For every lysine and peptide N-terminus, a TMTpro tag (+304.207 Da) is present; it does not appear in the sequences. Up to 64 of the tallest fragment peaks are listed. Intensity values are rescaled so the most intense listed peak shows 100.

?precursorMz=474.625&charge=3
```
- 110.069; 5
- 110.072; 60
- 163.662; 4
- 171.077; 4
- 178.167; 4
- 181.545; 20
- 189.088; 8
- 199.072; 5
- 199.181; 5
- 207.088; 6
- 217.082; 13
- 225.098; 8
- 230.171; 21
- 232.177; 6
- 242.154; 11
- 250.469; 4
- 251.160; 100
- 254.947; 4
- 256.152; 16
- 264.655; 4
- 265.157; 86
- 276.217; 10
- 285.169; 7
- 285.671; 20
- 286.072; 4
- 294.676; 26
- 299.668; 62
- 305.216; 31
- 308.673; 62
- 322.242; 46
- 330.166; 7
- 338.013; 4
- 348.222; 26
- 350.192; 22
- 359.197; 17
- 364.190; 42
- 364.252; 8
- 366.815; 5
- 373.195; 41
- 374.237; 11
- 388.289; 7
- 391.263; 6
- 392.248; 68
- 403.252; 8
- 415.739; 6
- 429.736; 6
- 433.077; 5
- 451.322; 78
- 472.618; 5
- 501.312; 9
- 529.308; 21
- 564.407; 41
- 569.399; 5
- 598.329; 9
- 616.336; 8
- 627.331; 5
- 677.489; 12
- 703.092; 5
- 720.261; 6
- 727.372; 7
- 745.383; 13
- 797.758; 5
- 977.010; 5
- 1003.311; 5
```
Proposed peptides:
- SHSELLK: very high
PTMs: only the fixed ones; Chemical formula: C51[13C]14H110N12[15N]4O18; Theoretical neutral mass: 1420.8535 Da; Protein: Voltage-dependent calcium channel gamma-3 subunit (Cacng3, Q9JJV5)
Peak annotations:
451.32,y1
564.41,y2
677.49,y3
392.25,b1
529.31,b2
265.16,b2^2+
616.34,b3
308.67,b3^2+
745.38,b4
373.20,b4^2+
429.74,b5^2+
256.15,b2-18^2+
598.33,b3-18
299.67,b3-18^2+
727.37,b4-18
364.19,b4-18^2+
364.25,a1
501.31,a2
189.09,int(SE-28)
199.07,int(SE-18)
207.09,int(HS-18)
217.08,int(SE)
225.10,int(HS)
330.17,int(SEL)
110.07,imm H
305.22,cleaved tag

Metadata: Source species: Mus musculus. Recorded for this sample: strain: Ts65Dn x B6C3F1 offspring; material: cerebral cortex synaptic fraction; extract: Triton-insoluble synaptic fraction. Protein digestion was performed with trypsin. The instrument in this experiment was Orbitrap Fusion.